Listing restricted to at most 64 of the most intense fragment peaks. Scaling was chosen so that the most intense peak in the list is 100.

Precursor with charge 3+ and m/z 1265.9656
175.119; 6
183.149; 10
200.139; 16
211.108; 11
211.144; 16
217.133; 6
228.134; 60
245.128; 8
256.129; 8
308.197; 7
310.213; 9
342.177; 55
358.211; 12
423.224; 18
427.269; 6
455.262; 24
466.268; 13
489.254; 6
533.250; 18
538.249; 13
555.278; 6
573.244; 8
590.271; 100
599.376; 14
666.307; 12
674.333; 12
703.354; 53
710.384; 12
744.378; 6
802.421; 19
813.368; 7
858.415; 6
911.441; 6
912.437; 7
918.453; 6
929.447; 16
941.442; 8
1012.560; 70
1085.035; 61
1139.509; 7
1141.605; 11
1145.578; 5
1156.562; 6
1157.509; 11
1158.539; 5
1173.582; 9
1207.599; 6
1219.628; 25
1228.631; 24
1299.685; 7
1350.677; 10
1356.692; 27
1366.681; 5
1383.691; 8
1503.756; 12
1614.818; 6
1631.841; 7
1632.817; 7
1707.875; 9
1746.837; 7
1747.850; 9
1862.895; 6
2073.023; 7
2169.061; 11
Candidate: NLNIPGTPIFMNAPFPPLDDQFGASEPLVIGPTC(+57.02)R [very high, 99%]
Modifications: carbamidomethylation on C34
Molecular formula: C172H263N43O50S2
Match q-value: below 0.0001
Protein match: Glutamate synthase family protein (SPO3272, Q5LND9)
Species: Ruegeria pomeroyi
Precursor neutral mass: 3794.875 Da
Stretches of unproven order: N1-L2, P5-T7, P8-F15, P16-D19, D20-Q21, G23-A24, P27-L28, P32-C34
Identified fragments: 175.119 = y1+, 183.149 = int IP-CO, 200.139 = a2+, 211.108 = b2-NH3+, 211.144 = int IP, 217.133 = int PF-CO, 228.134 = b2+, 245.128 = int PF, 256.129 = int PGT, 308.197 = int PPL, 310.213 = int PLV, 342.177 = b3+, 358.211 = int PIF, 423.224 = int PPLD, 455.262 = b4+, 466.268 = int PGTPI, 489.254 = int PIFM, 533.250 = y4+, 538.249 = int PPLDD, 573.244 = y5-NH3+, 590.271 = y5+, 666.307 = int PPLDDQ, 674.333 = int PIFMNA, 703.354 = y6+, 710.384 = b7+, 802.421 = y7+, 1012.560 = y9+, 1085.035 = y20++, 1141.605 = y10+, 1228.631 = y11+, 1356.692 = y13+, 1366.681 = b13-NH3+, 1503.756 = y14+, 1746.837 = y16+, 1747.850 = y16+ isotope, 2169.061 = y20+

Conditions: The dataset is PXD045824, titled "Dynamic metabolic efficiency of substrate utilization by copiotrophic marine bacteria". Species in the dataset: Alteromonas macleodii and Ruegeria pomeroyi DSS-3. Experimental condition: strain: DSS-3; material: cells; medium: acetate. Proteolysis was carried out with trypsin. Analysis was carried out on Orbitrap Fusion.